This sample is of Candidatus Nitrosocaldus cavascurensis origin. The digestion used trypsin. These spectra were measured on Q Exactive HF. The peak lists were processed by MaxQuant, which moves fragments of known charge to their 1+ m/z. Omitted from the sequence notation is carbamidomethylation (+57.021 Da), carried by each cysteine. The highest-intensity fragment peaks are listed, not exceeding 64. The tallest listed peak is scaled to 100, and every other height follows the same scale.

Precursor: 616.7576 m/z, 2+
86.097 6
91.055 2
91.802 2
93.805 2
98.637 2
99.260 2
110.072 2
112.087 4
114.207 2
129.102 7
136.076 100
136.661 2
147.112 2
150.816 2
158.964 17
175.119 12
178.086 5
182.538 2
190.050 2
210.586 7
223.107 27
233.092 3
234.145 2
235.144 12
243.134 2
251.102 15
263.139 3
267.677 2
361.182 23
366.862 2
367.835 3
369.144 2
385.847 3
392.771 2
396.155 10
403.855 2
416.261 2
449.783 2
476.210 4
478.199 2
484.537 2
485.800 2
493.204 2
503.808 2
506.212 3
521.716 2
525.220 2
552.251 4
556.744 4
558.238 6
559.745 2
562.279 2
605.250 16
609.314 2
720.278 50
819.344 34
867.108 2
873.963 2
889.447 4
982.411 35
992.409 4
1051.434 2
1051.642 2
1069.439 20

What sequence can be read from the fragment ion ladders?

From precursor m/z 616.7576 and charge 2+, the neutral mass comes to 1231.501 Da.

y ions read from the C-terminal end; the starting point is water plus a proton (19.018):
y1 175.119: +156.101 = R
y? 361.182: +186.063 = possibly W, or A + D, or E + G (order not shown)
y? 476.210: +115.028 = D
y? 605.250: +129.040 = E
y? 720.278: +115.028 = D
y? 819.344: +99.066 = V
y? 982.411: +163.067 = Y
y? 1069.439: +87.028 = S
MH+ exceeds the last y ion by 163.07, corresponding to Y

Combined: YSYVDED(186.063 Da)R. These steps give only the mass of each gap.

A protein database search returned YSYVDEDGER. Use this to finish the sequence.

GE weighs 186.064, for the gap of 186.063.
Peptide mass: 1231.499 Da (calculated).

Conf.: 0.99
Assigned peaks: R-NH3 immonium (112.087), Y immonium (136.076), y1 (175.119), a2 (223.107), b2-H2O (233.092), int. YV-CO (235.144), b2 (251.102), int. YV (263.139), y3 (361.182), b3-H2O (396.155), y4 (476.210), y5 (605.250), y6 (720.278), y7 (819.344), y8 (982.411), y9-H2O (1051.434), y9 (1069.439)